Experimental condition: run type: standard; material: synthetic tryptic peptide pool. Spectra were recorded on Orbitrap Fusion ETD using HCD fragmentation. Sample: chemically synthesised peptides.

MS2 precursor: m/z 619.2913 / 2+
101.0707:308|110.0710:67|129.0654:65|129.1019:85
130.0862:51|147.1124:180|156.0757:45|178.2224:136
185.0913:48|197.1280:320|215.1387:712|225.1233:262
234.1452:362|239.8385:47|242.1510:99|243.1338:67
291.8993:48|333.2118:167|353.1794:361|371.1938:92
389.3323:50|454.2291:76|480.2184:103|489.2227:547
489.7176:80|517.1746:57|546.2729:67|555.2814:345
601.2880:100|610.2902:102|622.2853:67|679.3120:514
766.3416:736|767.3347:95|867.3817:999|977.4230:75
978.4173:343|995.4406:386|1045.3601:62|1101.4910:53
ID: EIQTSGC(cam)EVSK [99%]
Elemental formula: C49H84N14O21S
Calculated monoisotopic mass: 1236.5656 Da
Mass error: +2.0 ppm
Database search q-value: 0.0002
Fragment ions:
101.0707:308 [immonium Q]|110.0710:67 [?]|129.0654:65 [?]|129.1019:85 [y1-H2O]
130.0862:51 [y1-NH3]|147.1124:180 [y1]|156.0757:45 [?]|178.2224:136 [?]
185.0913:48 [?]|197.1280:320 [?]|215.1387:712 [a2]|225.1233:262 [b2-H2O]
234.1452:362 [y2]|239.8385:47 [?]|242.1510:99 [internal IQ]|243.1338:67 [b2]
291.8993:48 [?]|333.2118:167 [y3]|353.1794:361 [b3-H2O]|371.1938:92 [b3]
389.3323:50 [?]|454.2291:76 [b4-H2O]|480.2184:103 [?]|489.2227:547 [y9-H2O 2+]
489.7176:80 [y9-NH3 2+]|517.1746:57 [?]|546.2729:67 [?]|555.2814:345 [?]
601.2880:100 [?]|610.2902:102 [precursor-H2O 2+]|622.2853:67 [y5]|679.3120:514 [y6]
766.3416:736 [y7]|767.3347:95 [y7 M+1]|867.3817:999 [y8]|977.4230:75 [y9-H2O]
978.4173:343 [y9-NH3]|995.4406:386 [y9]|1045.3601:62 [?]|1101.4910:53 [?]